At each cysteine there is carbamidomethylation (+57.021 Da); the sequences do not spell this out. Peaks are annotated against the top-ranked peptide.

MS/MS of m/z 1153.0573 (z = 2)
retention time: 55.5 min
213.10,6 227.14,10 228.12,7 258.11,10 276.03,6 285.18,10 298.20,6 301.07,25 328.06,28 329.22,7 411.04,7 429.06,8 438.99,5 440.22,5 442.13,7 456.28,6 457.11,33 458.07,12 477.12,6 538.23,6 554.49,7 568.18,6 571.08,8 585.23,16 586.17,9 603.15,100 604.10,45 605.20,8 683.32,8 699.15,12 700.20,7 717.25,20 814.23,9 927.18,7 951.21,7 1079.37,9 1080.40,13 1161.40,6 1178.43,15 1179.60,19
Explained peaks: y2 (276.03), y5 (603.15), y6 (717.25), b3 (285.18), b6 (699.15), b7 (814.23), b8 (951.21), b9 (1079.37), b10 (1178.43), y2-H2O (258.11), y5-H2O (585.23), b10-NH3 (1161.40), y5 iso1 (604.10)
Putative peptide: INGVWEDHQVLAILNPDDEQ [high]
Chemical formula: C101H153N27O35
Precursor error: -1.0 ppm
Cleavages seen: 9 of 19
Source protein: Probable N-acetyltransferase YjcK (yjcK, O31633)
Residues: 162-181
Order not fixed by the main ion series: I1-G3, V4-E6, L11-L14, P16-D18, E19-Q20

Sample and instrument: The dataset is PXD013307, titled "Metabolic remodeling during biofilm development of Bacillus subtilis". The sample originates from Bacillus subtilis subsp. subtilis NCIB 3610 = ATCC 6051 = DSM 10. Recorded for this sample: strain: NCIB 3610; material: pellicle biofilm cells; time: 32 h. Cleaved with trypsin. The technique used to fragment the peptides was HCD. Expect fragment mass errors of up to 0.5 m/z.